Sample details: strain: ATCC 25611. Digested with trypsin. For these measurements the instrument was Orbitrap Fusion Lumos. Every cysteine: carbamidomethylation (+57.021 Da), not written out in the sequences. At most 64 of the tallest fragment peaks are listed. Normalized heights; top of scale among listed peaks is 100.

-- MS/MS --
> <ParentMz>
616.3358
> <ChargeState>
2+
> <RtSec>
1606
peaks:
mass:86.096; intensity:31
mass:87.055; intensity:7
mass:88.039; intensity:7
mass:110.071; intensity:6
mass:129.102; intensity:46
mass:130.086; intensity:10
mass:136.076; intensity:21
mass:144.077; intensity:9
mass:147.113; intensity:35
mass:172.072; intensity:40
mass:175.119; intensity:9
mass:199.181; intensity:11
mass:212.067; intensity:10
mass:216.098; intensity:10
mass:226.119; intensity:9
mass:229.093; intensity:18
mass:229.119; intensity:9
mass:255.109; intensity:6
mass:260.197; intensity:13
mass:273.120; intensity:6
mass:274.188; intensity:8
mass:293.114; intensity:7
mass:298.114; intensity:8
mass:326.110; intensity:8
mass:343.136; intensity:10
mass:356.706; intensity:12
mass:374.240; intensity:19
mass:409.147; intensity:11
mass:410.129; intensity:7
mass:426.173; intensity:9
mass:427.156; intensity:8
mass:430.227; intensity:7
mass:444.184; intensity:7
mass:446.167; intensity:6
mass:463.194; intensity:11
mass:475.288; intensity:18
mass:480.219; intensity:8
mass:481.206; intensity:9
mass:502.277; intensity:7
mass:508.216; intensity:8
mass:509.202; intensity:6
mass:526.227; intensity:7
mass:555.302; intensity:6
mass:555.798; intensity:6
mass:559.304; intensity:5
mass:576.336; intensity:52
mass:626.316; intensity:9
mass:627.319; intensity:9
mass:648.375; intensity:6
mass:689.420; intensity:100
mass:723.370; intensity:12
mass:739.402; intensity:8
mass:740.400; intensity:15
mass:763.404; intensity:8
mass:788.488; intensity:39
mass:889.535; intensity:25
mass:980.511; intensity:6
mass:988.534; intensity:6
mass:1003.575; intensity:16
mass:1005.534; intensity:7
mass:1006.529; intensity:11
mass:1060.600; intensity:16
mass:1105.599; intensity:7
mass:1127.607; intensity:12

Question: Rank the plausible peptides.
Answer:
1) NGGNTVITTNLK (confidence 99%)

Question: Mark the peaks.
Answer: 86.096 -> immonium L/I, 87.055 -> a1, 129.102 -> y1-H2O, 130.086 -> y1-NH3, 144.077 -> a2, 147.113 -> y1, 172.072 -> b2, 212.067 -> b3-NH3, 216.098 -> internal-NT, 229.093 -> b3, 255.109 -> internal-GNT-H2O, 260.197 -> y2, 273.120 -> internal-GNT, 326.110 -> b4-NH3, 343.136 -> b4, 374.240 -> y3, 426.173 -> b5-H2O, 427.156 -> b5-NH3, 430.227 -> internal-ITTN, 444.184 -> b5, 475.288 -> y4, 526.227 -> b6-NH3, 576.336 -> y5, 689.420 -> y6, 788.488 -> y7, 889.535 -> y8, 1003.575 -> y9, 1060.600 -> y10

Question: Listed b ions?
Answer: b2, b3, b4 and b5.

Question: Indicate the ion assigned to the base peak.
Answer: The peak at m/z 689.420 is y6: the last 6 residues (ITTNLK), charge 1+.

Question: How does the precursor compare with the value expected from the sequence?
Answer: The mass error is +0.2 ppm, as the calculated m/z is 616.3357.